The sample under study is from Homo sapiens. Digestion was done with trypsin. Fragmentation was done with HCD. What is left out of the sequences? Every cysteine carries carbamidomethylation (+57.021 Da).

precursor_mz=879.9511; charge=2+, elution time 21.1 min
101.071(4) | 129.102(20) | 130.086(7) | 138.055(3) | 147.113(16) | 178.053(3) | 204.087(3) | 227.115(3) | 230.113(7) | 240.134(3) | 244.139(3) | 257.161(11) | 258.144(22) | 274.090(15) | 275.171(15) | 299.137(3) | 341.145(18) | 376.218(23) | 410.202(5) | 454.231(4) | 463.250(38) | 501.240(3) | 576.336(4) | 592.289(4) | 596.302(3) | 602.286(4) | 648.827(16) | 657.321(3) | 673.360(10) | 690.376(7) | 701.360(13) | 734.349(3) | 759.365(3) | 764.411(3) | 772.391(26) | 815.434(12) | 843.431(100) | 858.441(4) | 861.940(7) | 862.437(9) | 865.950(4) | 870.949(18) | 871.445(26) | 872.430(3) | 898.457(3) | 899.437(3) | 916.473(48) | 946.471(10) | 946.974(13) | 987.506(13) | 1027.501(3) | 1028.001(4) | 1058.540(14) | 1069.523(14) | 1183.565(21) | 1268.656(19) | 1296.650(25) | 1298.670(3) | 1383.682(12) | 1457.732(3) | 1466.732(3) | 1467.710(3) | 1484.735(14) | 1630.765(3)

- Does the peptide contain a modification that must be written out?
  No, there is none to report.

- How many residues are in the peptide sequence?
  Length: 16 residues.

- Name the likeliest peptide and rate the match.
  SREQTVAAPENISTQK
ID confidence: confident, 99%

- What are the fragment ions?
  147.113 (y(1)) | 275.171 (y(2)) | 376.218 (y(3)) | 463.250 (y(4)) | 576.336 (y(5)) | 690.376 (y(6)) | 916.473 (y(8)) | 987.506 (y(9)) | 1058.540 (y(10)) | 244.139 (b(2)) | 501.240 (b(4)) | 602.286 (b(5)) | 701.360 (b(6)) | 772.391 (b(7)) | 843.431 (b(8)) | 1069.523 (b(10)) | 1183.565 (b(11)) | 592.289 (b(11)++) | 1296.650 (b(12)) | 648.827 (b(12)++) | 1383.682 (b(13)) | 1484.735 (b(14)) | 129.102 (y(1)-H2O) | 130.086 (y(1)-NH3) | 257.161 (y(2)-H2O) | 258.144 (y(2)-NH3) | 898.457 (y(8)-H2O) | 899.437 (y(8)-NH3) | 227.115 (b(2)-NH3) | 1466.732 (b(14)-H2O) | 1467.710 (b(14)-NH3) | 734.349 (b(14)-NH3++) | 673.360 (a(6)) | 815.434 (a(8)) | 1268.656 (a(12)) | 870.949 (prec-H2O++) | 871.445 (prec-NH3++) | 230.113 (int. QT) | 240.134 (int. AAP) | 341.145 (int. PEN) | 454.231 (int. PENI) | 101.071 (imm. Q)

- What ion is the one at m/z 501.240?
  At m/z 501.240: b(4), corresponding to the first 4 residues (SREQ), charge 1+.